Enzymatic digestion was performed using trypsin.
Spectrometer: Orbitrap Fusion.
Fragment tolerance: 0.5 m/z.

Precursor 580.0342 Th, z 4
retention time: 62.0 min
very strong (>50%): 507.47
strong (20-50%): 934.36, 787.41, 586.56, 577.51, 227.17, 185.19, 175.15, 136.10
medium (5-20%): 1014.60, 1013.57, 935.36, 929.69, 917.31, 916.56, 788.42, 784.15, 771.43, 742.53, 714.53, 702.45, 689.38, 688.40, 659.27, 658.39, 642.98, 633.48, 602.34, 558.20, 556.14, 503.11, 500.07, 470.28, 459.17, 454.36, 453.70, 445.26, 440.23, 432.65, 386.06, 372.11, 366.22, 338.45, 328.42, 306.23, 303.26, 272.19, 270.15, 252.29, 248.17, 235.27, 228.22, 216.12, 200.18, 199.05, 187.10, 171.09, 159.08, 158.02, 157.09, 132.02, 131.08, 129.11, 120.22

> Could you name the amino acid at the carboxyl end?
Arginine, written R.

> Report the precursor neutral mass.
The neutral mass is 2316.108 Da, from (m/z − 1.00728) × 4.

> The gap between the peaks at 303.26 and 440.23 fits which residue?
The step is 136.97; histidine (H) has residue mass 137.06 and matches it.

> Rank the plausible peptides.
  YADHWNFVLGTPEEFAHKR - 0.99

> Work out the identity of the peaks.
120.22 [imm. F] | 136.10 [imm. Y] | 157.09 [y1-H2O] | 158.02 [y1-NH3] | 159.08 [imm. W] | 175.15 [y1] | 235.27 [b2] | 303.26 [y2] | 440.23 [y3] | 507.47 [y8(2+)] | 586.56 [y10(2+)] | 602.34 [b10(2+)] | 642.98 [y11(2+)] | 658.39 [y5] | 659.27 [y5 13C] | 787.41 [y6] | 788.42 [y6 13C] | 916.56 [y7] | 934.36 [b7] | 935.36 [b7 13C] | 1013.57 [y8] | 1014.60 [y8 13C]

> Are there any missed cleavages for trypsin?
Missed sites: 1, after K18.

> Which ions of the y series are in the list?
y1, y2, y3, y5, y6, y7, y8, y10 and y11.